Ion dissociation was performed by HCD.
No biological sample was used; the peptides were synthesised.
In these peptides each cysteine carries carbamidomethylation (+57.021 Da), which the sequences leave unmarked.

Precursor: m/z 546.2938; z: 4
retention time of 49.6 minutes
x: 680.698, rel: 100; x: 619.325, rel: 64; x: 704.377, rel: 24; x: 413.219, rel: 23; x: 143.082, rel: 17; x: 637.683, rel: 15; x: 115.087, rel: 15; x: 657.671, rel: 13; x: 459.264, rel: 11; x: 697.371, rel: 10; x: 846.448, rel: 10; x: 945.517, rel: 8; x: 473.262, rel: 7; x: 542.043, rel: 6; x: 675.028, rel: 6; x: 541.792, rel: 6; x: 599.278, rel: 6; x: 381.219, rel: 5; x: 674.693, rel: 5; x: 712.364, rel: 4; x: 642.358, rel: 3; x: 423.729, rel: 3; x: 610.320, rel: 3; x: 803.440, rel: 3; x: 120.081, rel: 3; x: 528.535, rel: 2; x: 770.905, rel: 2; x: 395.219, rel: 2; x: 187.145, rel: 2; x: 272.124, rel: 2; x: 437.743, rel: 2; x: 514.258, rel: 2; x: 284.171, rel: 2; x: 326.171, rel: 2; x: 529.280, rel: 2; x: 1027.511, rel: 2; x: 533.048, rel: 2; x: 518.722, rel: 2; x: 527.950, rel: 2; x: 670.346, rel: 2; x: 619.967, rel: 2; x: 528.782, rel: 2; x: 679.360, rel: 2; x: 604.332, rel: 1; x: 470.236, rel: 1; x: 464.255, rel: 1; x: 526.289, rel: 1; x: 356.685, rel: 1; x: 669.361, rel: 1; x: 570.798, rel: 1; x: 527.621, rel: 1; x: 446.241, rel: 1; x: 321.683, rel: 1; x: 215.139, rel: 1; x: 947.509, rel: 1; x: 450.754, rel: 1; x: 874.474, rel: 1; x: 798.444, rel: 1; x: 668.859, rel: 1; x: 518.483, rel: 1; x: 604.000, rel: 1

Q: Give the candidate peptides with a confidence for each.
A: AAETRLFGVPLDSLLEADHK (confidence 99%)

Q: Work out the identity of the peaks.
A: 680.698: y18+++ | 619.325: y11++ | 704.377: y19+++ | 143.082: b2 | 637.683: y17+++ | 115.087: a2 | 697.371: y13++ | 846.448: b8 | 945.517: b9 | 473.262: b9++ | 542.043: precursor-NH3++++ | 541.792: precursor-H2O++++ | 599.278: y5 | 712.364: y6 | 642.358: b6 | 423.729: b8++ | 610.320: y11-H2O++ | 120.081: Imm-F | 528.535: y19++++ | 770.905: y14++ | 395.219: b7++ | 272.124: b3 | 514.258: y9++ | 284.171: y2 | 326.171: int. PLD | 1027.511: y9 | 528.782: y19++++ iso1 | 679.360: b13++ | 604.332: y16+++ iso1 | 470.236: y4 | 464.255: b9-H2O++ | 526.289: int. PLDSL | 356.685: y6++ | 669.361: y12++ iso1 | 570.798: y10++ | 446.241: y12+++ | 321.683: b6++ | 947.509: y17-NH3++ | 668.859: y12++ | 604.000: y16+++